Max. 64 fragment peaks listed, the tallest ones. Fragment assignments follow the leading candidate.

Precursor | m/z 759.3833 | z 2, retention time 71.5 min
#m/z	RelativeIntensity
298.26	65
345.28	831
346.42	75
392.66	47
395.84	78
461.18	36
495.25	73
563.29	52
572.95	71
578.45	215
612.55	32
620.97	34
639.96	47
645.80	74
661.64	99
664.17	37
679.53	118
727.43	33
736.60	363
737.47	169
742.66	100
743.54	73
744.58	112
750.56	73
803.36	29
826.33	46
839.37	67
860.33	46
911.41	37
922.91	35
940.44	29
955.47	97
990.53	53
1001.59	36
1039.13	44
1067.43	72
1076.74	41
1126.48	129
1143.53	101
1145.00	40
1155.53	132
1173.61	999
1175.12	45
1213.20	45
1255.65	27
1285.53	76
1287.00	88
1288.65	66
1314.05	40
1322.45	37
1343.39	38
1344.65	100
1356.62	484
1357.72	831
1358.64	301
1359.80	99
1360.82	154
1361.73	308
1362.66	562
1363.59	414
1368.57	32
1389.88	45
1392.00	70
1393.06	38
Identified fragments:
| m/z | ion |
|---|---|
| 345.28 | y3 |
| 461.18 | b2-18 |
| 563.29 | y5 |
| 578.45 | b3 |
| 661.64 | b4-18 |
| 679.53 | b4 |
| 750.56 | precursor-18^2 |
| 826.33 | b5 |
| 839.37 | y7 |
| 940.44 | y8 |
| 955.47 | b6 |
| 1126.48 | y10 |
| 1155.53 | b8-18 |
| 1173.61 | b8 |
Assignment: (+304.21)-SSVTFECDLGR
Posterior probability: 0.99
PTMs: a TMTpro tag on the N-terminus
Mass error: +0.3 ppm
Precursor neutral mass: 1516.752 Da
Stretches of unproven order: S2-V3, C7-D8, L9-R11

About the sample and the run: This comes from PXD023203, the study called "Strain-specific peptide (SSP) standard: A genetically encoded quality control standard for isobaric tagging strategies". The specimen is from Mus musculus. Conditions of this sample: material: liver; mixed channels: liver from 8 mouse strains (129S1/SvImJ, A/J, C57BL/6J, CAST/EiJ, NOD/ShiLtJ, NZO/HlLtJ, PWK/PhJ, WSB/EiJ). Protein digestion was performed with trypsin. The mass spectrometer used was Orbitrap Eclipse, with CID as the fragmentation method. The fragment scans are low resolution (about ±0.5 m/z).